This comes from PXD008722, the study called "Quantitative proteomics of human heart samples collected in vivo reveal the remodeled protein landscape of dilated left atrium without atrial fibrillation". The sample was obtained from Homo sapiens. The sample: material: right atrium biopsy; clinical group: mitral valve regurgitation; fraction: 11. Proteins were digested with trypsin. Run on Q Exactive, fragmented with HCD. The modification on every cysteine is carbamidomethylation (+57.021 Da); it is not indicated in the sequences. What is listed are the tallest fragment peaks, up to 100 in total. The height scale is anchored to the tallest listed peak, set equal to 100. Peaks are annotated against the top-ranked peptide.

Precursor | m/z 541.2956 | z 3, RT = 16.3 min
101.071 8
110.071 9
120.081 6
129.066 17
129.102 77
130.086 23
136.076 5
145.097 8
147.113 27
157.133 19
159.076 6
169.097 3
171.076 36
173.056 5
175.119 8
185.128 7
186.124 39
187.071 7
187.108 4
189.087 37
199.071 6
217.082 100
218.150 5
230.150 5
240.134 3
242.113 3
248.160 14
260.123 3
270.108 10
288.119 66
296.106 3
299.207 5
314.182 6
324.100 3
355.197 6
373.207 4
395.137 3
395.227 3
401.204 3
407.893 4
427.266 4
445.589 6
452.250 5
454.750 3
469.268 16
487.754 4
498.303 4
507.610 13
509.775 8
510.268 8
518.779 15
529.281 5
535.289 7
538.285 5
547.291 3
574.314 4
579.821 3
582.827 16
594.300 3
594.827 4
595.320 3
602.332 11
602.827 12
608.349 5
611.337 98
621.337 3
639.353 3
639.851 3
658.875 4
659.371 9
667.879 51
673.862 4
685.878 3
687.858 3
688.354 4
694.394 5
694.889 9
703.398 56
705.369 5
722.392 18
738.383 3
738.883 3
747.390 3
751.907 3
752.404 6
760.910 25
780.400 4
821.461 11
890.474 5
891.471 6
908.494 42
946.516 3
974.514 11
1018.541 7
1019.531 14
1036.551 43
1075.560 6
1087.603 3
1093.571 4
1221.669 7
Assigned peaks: 101.071 = immonium Q, 120.081 = immonium F, 129.102 = y1-H2O, 130.086 = y1-NH3, 147.113 = y1, 157.133 = int(AL-CO), 159.076 = int(DA-CO), 169.097 = int(SV-H2O), 185.128 = int(AL), 186.124 = int(GK), 187.071 = int(DA), 187.108 = int(SV), 189.087 = a2, 199.071 = b2-H2O, 217.082 = b2, 230.150 = y2-H2O, 248.160 = y2, 260.123 = a3, 270.108 = b3-H2O, 288.119 = b3, 299.207 = int(LGK), 314.182 = int(GKQ), 373.207 = a4, 395.227 = y3, 401.204 = b4, 427.266 = int(LGKQ), 445.589 = y12+++, 452.250 = y4, 454.750 = y8++, 469.268 = y13+++, 507.610 = y14+++, 509.775 = y9-H2O++, 510.268 = y9-NH3++, 518.779 = y9++, 535.289 = prec-H2O+++, 574.314 = y10-NH3++, 582.827 = y10++, 602.332 = y11-H2O++, 602.827 = y11-NH3++, 608.349 = y5, 611.337 = y11++, 658.875 = y12-H2O++, 659.371 = y12-NH3++, 667.879 = y12++, 687.858 = b13++, 688.354 = b13++ 13C, 694.394 = y13-H2O++, 694.889 = y13-NH3++, 703.398 = y13++, 705.369 = y6-NH3, 722.392 = y6, 738.383 = b14++, 738.883 = b14++ 13C, 751.907 = y14-H2O++, 752.404 = y14-NH3++, 760.910 = y14++, 821.461 = y7, 891.471 = y8-NH3, 908.494 = y8, 1018.541 = y9-H2O, 1019.531 = y9-NH3, 1036.551 = y9, 1221.669 = y11
Proposed sequence: TDALGKQSVNRGFTK
Conf.: almost certain
Competing matches: -
Chemical formula: C69H116N22O23; Mass error: +4.1 ppm; Backbone bonds with an ion: 14 of 14; Protein's organism: Homo sapiens; Measured neutral mass: 1620.865 Da